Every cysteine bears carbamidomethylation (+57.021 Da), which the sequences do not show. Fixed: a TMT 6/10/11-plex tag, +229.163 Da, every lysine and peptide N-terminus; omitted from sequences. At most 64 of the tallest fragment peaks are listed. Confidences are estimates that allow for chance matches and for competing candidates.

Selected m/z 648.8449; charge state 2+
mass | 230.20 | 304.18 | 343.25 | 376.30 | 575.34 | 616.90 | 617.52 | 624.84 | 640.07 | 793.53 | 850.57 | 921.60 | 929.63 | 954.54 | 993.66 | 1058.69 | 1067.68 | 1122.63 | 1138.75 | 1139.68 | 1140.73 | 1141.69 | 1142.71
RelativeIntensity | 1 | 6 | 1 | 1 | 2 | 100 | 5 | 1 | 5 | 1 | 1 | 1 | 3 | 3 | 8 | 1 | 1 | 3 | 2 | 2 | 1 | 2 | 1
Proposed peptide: LM(+15.99)GFVAEER (90%)
Calculated monoisotopic mass: 1295.6747 Da | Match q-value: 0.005 | Protein's organism: Homo sapiens | Neutral mass: 1295.675 Da | Order not shown by the fragments: M2-V5, A6-E7
Explained peaks:
- 304.18: y2
- 640.07: parent-H2O^2+
- 793.53: b5
- 954.54: y8
- 993.66: b7
- 1122.63: b8

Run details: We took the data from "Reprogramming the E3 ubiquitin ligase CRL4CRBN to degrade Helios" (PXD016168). Biological source: Homo sapiens. The sample: run type: fraction series; strain: Jurkat; material: cells; health: T-cell acute lymphoblastic leukemia cell line; time: 4 hours; tmt channels: vehicle (DMSO) x3, ALV1 1 µM, ALV2 1 µM; fraction: 17. Digestion was done with trypsin. The instrument in this experiment was Orbitrap Fusion Lumos; ions were fragmented by CID. Fragments were measured at unit resolution, so match them within 0.5 m/z.